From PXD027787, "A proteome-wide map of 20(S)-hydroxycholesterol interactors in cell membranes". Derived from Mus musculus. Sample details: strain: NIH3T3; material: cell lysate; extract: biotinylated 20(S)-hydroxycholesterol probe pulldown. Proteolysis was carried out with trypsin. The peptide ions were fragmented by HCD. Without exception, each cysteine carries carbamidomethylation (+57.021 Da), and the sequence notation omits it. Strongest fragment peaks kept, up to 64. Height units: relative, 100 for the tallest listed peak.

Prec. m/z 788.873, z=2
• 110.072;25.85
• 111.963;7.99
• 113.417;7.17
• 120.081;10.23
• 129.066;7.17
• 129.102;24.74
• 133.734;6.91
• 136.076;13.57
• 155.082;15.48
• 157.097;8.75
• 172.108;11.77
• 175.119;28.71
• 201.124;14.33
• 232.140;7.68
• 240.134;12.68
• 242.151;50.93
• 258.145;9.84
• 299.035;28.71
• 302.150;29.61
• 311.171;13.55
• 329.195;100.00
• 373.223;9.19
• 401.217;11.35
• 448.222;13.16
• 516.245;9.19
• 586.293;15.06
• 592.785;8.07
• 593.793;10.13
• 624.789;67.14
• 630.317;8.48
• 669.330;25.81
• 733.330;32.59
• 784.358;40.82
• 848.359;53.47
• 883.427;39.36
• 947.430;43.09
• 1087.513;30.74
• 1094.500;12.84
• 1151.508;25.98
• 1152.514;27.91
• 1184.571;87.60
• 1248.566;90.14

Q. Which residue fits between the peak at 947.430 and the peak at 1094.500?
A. Observed difference: 147.070. Matching residue: phenylalanine (F). Residue mass: 147.068.

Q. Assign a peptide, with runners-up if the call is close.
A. AGLSPGFVDM[Oxidation]GAEPGR, 99%

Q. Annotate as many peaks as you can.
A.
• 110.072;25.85 unknown
• 111.963;7.99 unknown
• 113.417;7.17 unknown
• 120.081;10.23 Imm-F
• 129.066;7.17 b2
• 129.102;24.74 unknown
• 133.734;6.91 unknown
• 136.076;13.57 unknown
• 155.082;15.48 PG internal
• 157.097;8.75 unknown
• 172.108;11.77 unknown
• 175.119;28.71 y1
• 201.124;14.33 LS internal
• 232.140;7.68 y2
• 240.134;12.68 GLS-H2O internal
• 242.151;50.93 b3
• 258.145;9.84 GLS internal
• 299.035;28.71 unknown
• 302.150;29.61 PGF internal
• 311.171;13.55 b4-H2O
• 329.195;100.00 y3
• 373.223;9.19 unknown
• 401.217;11.35 PGFV internal
• 448.222;13.16 unknown
• 516.245;9.19 PGFVD internal
• 586.293;15.06 y6
• 592.785;8.07 unknown
• 593.793;10.13 unknown
• 624.789;67.14 y12²⁺
• 630.317;8.48 b7
• 669.330;25.81 y7-CH4SO
• 733.330;32.59 y7
• 784.358;40.82 y8-CH4SO
• 848.359;53.47 y8
• 883.427;39.36 y9-CH4SO
• 947.430;43.09 y9
• 1087.513;30.74 y11-CH4SO
• 1094.500;12.84 y10
• 1151.508;25.98 y11
• 1152.514;27.91 y11 isotope
• 1184.571;87.60 y12-CH4SO
• 1248.566;90.14 b13

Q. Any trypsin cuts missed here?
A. The peptide contains none.

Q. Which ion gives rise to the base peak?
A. m/z 329.195: y3, the last 3 residues (PGR), charge 1+.